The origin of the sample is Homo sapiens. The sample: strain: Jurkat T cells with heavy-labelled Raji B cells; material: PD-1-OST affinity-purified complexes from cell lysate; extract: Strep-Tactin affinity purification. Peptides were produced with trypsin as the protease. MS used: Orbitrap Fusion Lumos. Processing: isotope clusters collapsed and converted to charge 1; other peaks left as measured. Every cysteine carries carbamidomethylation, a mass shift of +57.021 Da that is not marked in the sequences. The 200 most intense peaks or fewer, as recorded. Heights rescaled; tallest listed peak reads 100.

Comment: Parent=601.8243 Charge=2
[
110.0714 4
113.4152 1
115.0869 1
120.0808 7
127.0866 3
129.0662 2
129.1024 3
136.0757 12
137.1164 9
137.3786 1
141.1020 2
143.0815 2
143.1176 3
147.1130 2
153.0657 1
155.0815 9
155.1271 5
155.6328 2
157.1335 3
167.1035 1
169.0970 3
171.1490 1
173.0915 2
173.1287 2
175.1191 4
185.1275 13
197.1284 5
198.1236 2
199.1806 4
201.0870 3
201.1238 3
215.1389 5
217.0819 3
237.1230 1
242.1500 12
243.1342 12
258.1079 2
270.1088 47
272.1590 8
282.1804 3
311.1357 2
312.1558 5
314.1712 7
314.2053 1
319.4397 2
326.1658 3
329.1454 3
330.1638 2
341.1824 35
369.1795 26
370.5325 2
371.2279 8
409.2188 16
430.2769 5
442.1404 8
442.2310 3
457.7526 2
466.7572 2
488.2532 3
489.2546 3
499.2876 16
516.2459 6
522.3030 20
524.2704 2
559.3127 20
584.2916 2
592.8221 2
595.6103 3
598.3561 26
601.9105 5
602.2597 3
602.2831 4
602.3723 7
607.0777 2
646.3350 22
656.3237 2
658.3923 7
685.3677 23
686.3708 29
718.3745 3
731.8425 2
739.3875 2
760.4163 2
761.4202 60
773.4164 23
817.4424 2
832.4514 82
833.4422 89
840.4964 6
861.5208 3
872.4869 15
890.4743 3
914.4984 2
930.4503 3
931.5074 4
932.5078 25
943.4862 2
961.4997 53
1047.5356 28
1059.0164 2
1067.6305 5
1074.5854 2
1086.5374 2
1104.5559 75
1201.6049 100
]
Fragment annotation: [(185.13, "y1"), (371.23, "y3"), (499.29, "y4"), (598.36, "y5"), (761.42, "y6"), (832.45, "y7"), (961.50, "y8"), (1074.59, "y9"), (129.07, "b2"), (242.15, "b3"), (442.23, "b5"), (943.49, "y8-H2O"), (592.82, "p-H2O++"), (314.17, "int ALE"), (136.08, "imm Y")]
Peptide: GALEAYVQSVR(+10)
ID confidence: 0.98
Modifications: a heavy SILAC label on R11
Error: +0.8 ppm
Intensity explained: 26%
Bond coverage: 8 of 10
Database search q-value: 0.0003
Protein match: Conserved oligomeric Golgi complex subunit 5 (COG5, Q9UP83)
Position in protein: 824-834
Protein's organism: Homo sapiens
Measured neutral mass: 1201.634 Da